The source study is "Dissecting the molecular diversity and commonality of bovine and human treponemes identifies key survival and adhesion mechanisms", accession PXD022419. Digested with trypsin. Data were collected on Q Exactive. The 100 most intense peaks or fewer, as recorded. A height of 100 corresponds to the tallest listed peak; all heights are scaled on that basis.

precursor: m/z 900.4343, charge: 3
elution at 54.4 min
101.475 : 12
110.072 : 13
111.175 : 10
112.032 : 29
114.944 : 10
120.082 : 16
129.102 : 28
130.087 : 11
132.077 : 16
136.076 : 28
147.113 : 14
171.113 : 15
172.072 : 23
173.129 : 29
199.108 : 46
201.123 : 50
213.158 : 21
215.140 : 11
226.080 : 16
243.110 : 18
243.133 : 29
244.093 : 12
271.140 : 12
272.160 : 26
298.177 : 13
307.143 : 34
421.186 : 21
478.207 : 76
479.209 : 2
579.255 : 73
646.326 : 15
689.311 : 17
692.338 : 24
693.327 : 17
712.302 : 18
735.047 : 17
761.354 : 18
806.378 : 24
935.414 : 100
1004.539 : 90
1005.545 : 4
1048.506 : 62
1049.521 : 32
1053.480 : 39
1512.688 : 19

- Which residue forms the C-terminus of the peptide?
  K, lysine.

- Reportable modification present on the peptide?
  The answer is yes: oxidation on M4 and carbamidomethylation on C24.

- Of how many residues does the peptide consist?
  Number of residues: 25.

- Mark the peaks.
  147.113,y1
307.143,y2
421.186,y3
478.207,y4
579.255,y5
692.338,y6
806.378,y7
935.414,y8
1048.506,y9
172.072,b2
271.140,b3
1053.480,b10
129.102,y1-H2O
130.087,y1-NH3
173.129,int. SL-CO
201.123,int. SL
213.158,int. LV
215.140,int. LT
226.080,int. EN-H2O
243.110,int. NQ
243.133,int. IE
244.093,int. EN
272.160,int. LTG
110.072,imm H
479.209,y4 13C

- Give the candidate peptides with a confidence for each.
    GNVM(ox)LAHNAENQGSLVIENLTGNC(cam)K - firm, 99%

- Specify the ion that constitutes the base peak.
  Ion: y8. m/z: 935.414. Corresponds to the last 8 residues (ENLTGNCK), charge 1+.

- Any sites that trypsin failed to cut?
  The peptide contains none.

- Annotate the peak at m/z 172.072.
  The ion b2 gives the peak at m/z 172.072; it corresponds to the first 2 residues (GN), charge 1+.

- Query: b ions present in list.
  b2, b3 and b10.